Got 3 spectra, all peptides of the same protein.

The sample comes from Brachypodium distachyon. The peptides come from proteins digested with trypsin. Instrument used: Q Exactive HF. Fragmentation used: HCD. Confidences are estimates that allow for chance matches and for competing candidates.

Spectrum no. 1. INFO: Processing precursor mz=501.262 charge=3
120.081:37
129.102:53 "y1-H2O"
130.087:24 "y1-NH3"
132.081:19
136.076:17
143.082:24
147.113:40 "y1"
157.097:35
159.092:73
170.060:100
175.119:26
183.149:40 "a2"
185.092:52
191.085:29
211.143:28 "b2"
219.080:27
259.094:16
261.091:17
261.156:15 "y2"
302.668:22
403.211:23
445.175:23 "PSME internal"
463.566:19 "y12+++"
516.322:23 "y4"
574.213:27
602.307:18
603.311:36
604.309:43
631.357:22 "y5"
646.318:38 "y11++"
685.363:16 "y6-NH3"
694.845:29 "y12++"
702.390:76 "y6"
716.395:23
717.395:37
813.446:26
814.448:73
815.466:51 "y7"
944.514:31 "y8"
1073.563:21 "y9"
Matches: {"IPSMEEIADRVNK": 0.99}

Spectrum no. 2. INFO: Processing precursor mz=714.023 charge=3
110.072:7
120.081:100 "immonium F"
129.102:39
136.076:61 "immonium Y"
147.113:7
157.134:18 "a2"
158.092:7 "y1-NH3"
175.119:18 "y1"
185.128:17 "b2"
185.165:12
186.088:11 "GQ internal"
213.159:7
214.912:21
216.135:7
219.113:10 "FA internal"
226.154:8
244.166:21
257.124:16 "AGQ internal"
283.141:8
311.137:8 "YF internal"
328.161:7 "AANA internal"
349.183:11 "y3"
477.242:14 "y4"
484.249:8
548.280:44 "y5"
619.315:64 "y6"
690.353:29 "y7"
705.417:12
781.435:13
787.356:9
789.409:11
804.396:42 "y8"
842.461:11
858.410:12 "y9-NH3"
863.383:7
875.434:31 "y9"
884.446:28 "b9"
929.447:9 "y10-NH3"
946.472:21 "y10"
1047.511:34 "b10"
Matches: {"ALAGQKDEAYFAANAAAQSSR": 0.99}

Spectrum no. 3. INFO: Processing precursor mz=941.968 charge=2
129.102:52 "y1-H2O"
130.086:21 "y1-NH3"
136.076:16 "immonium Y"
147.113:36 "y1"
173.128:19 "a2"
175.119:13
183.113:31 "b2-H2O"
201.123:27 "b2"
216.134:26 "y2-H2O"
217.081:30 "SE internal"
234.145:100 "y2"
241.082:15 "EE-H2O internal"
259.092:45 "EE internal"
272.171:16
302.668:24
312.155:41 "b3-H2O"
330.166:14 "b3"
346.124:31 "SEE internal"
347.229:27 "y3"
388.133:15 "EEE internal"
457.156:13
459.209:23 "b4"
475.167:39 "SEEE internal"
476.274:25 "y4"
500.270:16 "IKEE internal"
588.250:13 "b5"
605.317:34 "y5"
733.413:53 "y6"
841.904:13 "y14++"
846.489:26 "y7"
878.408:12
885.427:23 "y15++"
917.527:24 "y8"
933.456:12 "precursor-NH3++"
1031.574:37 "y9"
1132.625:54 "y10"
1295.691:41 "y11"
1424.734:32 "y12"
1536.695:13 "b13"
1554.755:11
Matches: {"ISEEEYTNAIKEEISK": 0.99}

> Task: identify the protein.
5-methyltetrahydropteroyltriglutamate--homocysteine S-methyltransferase (LOC100837608, I1IG93).

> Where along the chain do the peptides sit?
ALAGQKDEAYFAANAAAQSSR (367-387), ISEEEYTNAIKEEISK (458-473), IPSMEEIADRVNK (705-717).

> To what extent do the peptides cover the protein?
Coverage = 50/765 residues = 7%.